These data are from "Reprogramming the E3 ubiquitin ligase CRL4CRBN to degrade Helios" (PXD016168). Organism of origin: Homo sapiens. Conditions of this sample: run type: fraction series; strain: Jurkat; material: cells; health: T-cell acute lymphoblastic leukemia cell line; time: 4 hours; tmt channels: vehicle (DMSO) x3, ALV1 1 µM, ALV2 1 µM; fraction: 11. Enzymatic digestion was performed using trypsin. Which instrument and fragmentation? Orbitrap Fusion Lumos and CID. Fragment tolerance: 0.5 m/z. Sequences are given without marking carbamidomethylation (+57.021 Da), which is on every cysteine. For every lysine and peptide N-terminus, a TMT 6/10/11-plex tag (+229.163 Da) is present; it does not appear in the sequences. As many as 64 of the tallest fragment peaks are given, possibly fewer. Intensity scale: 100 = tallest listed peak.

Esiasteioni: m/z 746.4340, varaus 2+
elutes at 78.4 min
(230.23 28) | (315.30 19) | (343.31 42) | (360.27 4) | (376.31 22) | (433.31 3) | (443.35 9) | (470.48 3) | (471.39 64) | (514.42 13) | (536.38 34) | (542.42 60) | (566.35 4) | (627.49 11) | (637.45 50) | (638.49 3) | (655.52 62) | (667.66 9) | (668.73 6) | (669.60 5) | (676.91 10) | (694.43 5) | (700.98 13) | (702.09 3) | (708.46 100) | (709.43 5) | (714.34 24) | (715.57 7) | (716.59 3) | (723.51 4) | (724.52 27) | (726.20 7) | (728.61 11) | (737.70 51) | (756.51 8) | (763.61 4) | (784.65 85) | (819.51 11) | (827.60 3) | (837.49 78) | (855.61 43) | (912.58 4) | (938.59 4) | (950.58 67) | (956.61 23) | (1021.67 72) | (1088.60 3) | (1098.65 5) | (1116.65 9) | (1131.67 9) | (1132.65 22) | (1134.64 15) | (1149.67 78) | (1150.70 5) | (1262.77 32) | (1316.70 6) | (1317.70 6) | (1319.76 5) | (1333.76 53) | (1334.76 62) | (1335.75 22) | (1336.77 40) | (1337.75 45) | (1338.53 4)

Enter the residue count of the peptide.
Its length is 9 residues.

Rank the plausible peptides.
LQALEATCK
ID confidence: 0.99
Next best: none found

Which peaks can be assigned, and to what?
y4 = 708.46; b5 = 784.65; y8 = 1149.67; y5 = 837.49; y7 = 1021.67; y6 = 950.58; b2 = 471.39; b4 = 655.52; b3 = 542.42; parent-H2O++ = 737.70; y3 = 637.45; b6 = 855.61; b1 = 343.31; y2 = 536.38; b7 = 956.61; y8-NH3 = 1132.65; y1 = 376.31; a1 = 315.30; a3 = 514.42; y5-H2O = 819.51; a4 = 627.49; b8 = 1116.65; y8-H2O = 1131.67; a2 = 443.35; a5 = 756.51; b8-H2O = 1098.65; y4 iso1 = 709.43; y8 iso1 = 1150.70; y8-H2O++ = 566.35; b7-H2O = 938.59; a8 = 1088.60; a6 = 827.60